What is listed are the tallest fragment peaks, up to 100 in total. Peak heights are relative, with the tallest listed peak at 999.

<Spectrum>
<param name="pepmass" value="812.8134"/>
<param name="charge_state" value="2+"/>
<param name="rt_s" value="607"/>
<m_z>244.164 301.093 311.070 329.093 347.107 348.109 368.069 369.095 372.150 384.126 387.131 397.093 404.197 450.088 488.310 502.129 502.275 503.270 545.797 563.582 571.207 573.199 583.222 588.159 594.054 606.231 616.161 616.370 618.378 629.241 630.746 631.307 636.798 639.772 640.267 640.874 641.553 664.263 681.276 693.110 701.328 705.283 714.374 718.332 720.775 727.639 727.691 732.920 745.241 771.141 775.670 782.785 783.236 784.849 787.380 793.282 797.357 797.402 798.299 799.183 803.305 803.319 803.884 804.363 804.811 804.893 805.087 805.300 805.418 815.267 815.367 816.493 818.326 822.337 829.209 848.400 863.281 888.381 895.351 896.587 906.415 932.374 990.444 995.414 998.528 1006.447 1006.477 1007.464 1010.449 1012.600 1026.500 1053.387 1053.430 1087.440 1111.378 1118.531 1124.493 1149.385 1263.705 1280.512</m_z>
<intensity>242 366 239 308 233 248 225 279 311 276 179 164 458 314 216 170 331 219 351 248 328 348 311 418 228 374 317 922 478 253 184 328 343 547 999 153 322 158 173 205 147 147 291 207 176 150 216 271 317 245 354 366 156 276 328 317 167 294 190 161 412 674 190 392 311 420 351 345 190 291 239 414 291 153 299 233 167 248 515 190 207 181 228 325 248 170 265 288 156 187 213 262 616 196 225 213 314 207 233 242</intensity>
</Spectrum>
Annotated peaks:
y2+	244.164
b3-H2O+	329.093
b3+	347.107
y3+	404.197
b5+	573.199
y11++	639.772
y8+	995.414
First choice: EGC[+57.0215]PEGTTEEMC[+57.0215]PK (40%)
Precursor neutral mass: 1623.612 Da

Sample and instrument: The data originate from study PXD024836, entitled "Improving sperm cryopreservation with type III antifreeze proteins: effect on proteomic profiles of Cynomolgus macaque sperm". Recorded for this sample: organism: Macaca fascicularis; material: sperm. Peptides were produced with trypsin as the protease. The mass spectrometer was timsTOF Pro.